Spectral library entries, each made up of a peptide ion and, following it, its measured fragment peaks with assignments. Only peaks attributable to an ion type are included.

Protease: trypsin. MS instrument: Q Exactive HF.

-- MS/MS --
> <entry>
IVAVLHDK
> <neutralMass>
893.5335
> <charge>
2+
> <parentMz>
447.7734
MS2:
'110.071' '479' <imm. H>
'129.102' '394' <y1-H2O>
'130.086' '223' <y1-NH3>
'147.112' '154' <y1>
'185.164' '999' <a2>
'213.159' '320' <b2>
'262.139' '121' <y2>
'284.195' '93' <b3>
'366.178' '105' <internal-LHD>
'399.197' '345' <y3>
'421.254' '158' <internal-AVLH>
'512.282' '223' <y4>
'682.386' '862' <y6>
'781.455' '105' <y7>
Match probability: 0.99

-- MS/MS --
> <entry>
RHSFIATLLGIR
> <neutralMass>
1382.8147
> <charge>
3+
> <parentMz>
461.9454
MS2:
'120.081' '423' <imm. F>
'158.091' '108' <y1-NH3>
'175.118' '318' <y1>
'191.103' '103' <b3²⁺>
'264.635' '233' <b4²⁺>
'345.223' '774' <y3>
'356.697' '140' <b6²⁺>
'363.189' '136' <b3-H2O>
'381.197' '213' <b3>
'398.215' '251' <b7-H2O²⁺>
'458.307' '999' <y4>
'500.271' '341' <a4>
'528.267' '961' <b4>
'571.392' '353' <y5>
'613.355' '191' <a5>
'641.349' '337' <b5>
'672.438' '544' <y6>
'712.383' '234' <b6>
'725.463' '186' <y7-H2O>
'743.474' '609' <y7>
'795.428' '233' <b7-H2O>
'813.431' '191' <b7>
'926.512' '106' <b8>
Match probability: 0.99

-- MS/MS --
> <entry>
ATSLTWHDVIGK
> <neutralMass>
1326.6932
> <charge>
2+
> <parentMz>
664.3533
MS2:
'110.071' '358' <imm. H>
'129.102' '651' <y1-H2O>
'130.086' '318' <y1-NH3>
'145.096' '374' <a2>
'147.112' '390' <y1>
'155.081' '265' <b2-H2O>
'159.091' '168' <imm. W>
'173.092' '401' <b2>
'173.128' '265' <internal-SL-CO>
'186.124' '210' <y2-H2O>
'187.106' '143' <y2-NH3>
'201.122' '188' <internal-SL>
'204.134' '999' <y2>
'242.112' '674' <b3-H2O>
'253.093' '245' <internal-HD>
'317.217' '331' <y3>
'352.161' '199' <internal-HDV>
'355.198' '140' <b4-H2O>
'416.286' '198' <y4>
'439.172' '156' <internal-WHD>
'456.244' '141' <b5-H2O>
'465.245' '151' <internal-HDVI>
'478.251' '199' <y8²⁺>
'531.310' '202' <y5>
'540.221' '199' <internal-TWHD>
'578.309' '171' <y10²⁺>
'668.369' '602' <y6>
'854.443' '433' <y7>
'912.427' '287' <b8>
'955.497' '550' <y8>
'1011.482' '174' <b9>
'1050.570' '160' <y9-H2O>
Match probability: 0.99

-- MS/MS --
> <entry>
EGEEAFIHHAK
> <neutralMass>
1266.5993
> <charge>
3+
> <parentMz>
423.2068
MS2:
'102.055' '102' <a1>
'110.071' '85' <imm. H>
'120.081' '109' <imm. F>
'129.102' '999' <y1-H2O>
'130.086' '87' <y1-NH3>
'147.112' '94' <y1>
'169.060' '93' <b2-H2O>
'187.070' '41' <b2>
'218.149' '25' <y2>
'298.104' '30' <b3-H2O>
'303.179' '37' <y5²⁺>
'355.207' '68' <y3>
'376.712' '34' <y6²⁺>
'412.230' '29' <y7²⁺>
'492.268' '94' <y4>
'532.270' '30' <y9-H2O²⁺>
'605.347' '60' <y5>
'752.413' '25' <y6>
Match probability: 0.99